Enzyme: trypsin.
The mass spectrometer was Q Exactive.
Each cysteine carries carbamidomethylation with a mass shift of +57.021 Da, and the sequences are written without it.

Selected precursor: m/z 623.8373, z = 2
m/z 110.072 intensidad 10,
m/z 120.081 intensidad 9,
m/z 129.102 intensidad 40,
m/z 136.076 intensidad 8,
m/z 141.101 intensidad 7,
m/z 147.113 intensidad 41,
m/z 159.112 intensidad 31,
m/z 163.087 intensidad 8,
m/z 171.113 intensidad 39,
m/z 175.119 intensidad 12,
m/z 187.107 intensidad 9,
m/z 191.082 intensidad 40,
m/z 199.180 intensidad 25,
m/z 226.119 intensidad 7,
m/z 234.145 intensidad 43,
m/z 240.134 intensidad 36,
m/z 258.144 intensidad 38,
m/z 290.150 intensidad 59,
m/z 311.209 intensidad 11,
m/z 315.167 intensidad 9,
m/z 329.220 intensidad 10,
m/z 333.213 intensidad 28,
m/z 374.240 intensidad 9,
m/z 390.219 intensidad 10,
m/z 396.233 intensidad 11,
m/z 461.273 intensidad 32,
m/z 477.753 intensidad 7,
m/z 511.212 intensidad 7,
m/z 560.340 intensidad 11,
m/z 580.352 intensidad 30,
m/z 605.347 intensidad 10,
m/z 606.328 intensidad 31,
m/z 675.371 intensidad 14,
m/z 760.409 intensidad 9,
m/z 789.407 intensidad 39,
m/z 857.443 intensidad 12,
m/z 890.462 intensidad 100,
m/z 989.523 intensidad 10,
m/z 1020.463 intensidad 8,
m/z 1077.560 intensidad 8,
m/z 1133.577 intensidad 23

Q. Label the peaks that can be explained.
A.
y1 +K	147.113
y4 +GAV	374.240
y5 +S	461.273
y6 +V	560.340
y7 +D	675.371
y8 +N	789.407
y9 +T	890.462
y10 +V	989.523
y12 +GS	1133.577
b2 +LG	171.113
b3 +S	258.144
y1-H2O	129.102
b3-H2O	240.134
internal-SV-CO	159.112
internal-SV	187.107
internal-VTN	315.167

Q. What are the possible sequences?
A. LGSVTNDVSGAVK - 99%

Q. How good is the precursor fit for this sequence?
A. Referenced to the computed m/z of 623.8355, the error is +2.9 ppm.

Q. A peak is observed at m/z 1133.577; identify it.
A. The signal at m/z 1133.577 is annotated y12: the last 12 residues (GSVTNDVSGAVK), charge 1+.